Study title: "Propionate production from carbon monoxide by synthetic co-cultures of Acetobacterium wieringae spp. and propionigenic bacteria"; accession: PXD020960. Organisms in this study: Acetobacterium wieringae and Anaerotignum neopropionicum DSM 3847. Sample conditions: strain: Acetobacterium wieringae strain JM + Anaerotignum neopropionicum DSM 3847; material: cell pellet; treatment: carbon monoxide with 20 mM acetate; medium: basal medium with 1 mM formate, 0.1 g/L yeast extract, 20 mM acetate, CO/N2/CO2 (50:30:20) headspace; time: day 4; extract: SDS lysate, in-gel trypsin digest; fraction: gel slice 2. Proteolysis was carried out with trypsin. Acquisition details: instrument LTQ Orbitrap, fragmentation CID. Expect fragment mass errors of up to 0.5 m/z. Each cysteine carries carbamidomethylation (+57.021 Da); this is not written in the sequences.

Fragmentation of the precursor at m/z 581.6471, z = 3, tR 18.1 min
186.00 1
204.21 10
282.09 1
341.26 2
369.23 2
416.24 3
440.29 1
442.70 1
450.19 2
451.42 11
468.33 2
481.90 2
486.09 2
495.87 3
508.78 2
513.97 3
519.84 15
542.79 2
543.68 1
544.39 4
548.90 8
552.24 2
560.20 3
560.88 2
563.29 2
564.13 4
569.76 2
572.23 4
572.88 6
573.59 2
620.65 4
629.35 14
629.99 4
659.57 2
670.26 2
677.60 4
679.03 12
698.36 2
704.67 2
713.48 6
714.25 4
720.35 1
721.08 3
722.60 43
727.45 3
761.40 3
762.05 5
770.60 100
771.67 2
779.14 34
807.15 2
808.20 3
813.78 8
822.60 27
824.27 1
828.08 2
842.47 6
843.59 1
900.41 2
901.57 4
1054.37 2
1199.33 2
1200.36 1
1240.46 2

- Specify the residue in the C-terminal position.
  It is lysine (K).

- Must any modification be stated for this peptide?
  Negative.

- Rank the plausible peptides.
    VSLSVLKDNQDKPDGK	secure, 99%

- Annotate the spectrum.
  y(2) at 204.21, y(4) at 416.24, y(8)²⁺ at 451.42, y(9)²⁺ at 508.78, y(14)³⁺ at 519.84, y(5) at 544.39, y(15)³⁺ at 548.90, y(10)²⁺ at 572.88, y(11)²⁺ at 629.35, y(6) at 659.57, y(12)²⁺ at 679.03, y(13)²⁺ at 722.60, b(7) at 727.45, b(14)²⁺ at 770.60, y(14)²⁺ at 779.14, y(15)-H2O²⁺ at 813.78, y(15)²⁺ at 822.60, b(8) at 842.47, b(8)+i at 843.59, y(8) at 901.57